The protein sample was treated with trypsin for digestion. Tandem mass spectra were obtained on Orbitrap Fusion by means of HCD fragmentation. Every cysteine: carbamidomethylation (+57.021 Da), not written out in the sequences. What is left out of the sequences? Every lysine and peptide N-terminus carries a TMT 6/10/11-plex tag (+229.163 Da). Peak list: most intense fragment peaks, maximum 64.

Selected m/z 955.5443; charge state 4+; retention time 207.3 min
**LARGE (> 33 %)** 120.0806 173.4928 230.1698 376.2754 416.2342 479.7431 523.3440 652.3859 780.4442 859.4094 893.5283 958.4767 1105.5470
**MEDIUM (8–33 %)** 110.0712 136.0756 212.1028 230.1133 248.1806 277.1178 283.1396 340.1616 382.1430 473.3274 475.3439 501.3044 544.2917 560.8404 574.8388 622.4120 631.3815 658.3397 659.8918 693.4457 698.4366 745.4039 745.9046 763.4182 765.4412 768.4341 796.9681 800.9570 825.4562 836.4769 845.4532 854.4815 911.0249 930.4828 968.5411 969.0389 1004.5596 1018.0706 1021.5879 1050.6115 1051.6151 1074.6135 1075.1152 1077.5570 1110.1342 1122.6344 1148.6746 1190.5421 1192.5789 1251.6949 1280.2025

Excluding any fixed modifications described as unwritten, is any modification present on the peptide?
No, nothing to report.

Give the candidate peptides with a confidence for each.
KTPESFLGPNAALVDLDSLVSRPGPTPPGAK
Probability correct: 99%
Also possible: none

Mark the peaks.
376.2754 [y1], 698.4366 [y5], 1050.6115 [y9], 796.9681 [y14^2], 854.4815 [y15^2], 911.0249 [y16^2], 968.5411 [y17^2], 1018.0706 [y18^2], 1074.6135 [y19^2], 1110.1342 [y20^2], 501.3044 [b5^2], 1148.6746 [b6], 574.8388 [b6^2], 631.3815 [b7^2], 659.8918 [b8^2], 765.4412 [b10^2], 800.9570 [b11^2], 836.4769 [b12^2], 283.1396 [int PNA], 340.1616 [int GPNA], 120.0806 [immonium F], 230.1698 [cleaved tag], 969.0389 [y17^2 13C], 1051.6151 [y9 13C], 1075.1152 [y19^2 13C]
Likely also present: ADGANSNVFSM(ox)FEQTQIQEFK (3+), giving 416.2342 [b2], 523.3440 [y2], 544.2917 [b4], 652.3859 [y3], 658.3397 [b5], 780.4442 [y4], 859.4094 [b7], 893.5283 [y5], 958.4767 [b8], 1021.5879 [y6], 1105.5470 [b9], 1122.6344 [y7], 1192.5789 [b10]